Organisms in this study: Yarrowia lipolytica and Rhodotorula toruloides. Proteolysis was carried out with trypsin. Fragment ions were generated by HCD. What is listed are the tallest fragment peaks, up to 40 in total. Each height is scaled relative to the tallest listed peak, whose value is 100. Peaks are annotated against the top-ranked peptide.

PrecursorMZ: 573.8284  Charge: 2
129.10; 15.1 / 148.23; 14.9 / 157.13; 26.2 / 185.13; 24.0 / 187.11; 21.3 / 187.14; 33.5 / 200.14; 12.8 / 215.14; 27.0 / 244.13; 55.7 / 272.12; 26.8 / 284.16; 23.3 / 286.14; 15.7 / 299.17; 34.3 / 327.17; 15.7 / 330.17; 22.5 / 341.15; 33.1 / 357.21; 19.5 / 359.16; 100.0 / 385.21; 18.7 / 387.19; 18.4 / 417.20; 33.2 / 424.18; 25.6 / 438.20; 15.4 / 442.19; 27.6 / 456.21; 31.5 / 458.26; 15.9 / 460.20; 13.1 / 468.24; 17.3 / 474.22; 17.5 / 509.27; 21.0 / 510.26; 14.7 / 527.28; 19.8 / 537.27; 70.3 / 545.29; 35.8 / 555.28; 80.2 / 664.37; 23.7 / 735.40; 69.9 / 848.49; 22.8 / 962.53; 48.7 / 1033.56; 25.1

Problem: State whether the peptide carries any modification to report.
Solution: The answer is no.

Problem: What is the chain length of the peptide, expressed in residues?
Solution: Residue count: 10.

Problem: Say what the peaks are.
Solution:
y1-H2O: 129.10
a2: 157.13
b2: 185.13
b3: 299.17
y5: 664.37
y6: 735.40
y7: 848.49
y8: 962.53
y9: 1033.56

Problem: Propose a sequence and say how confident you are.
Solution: LANLAEFLQK
Certainty: 99%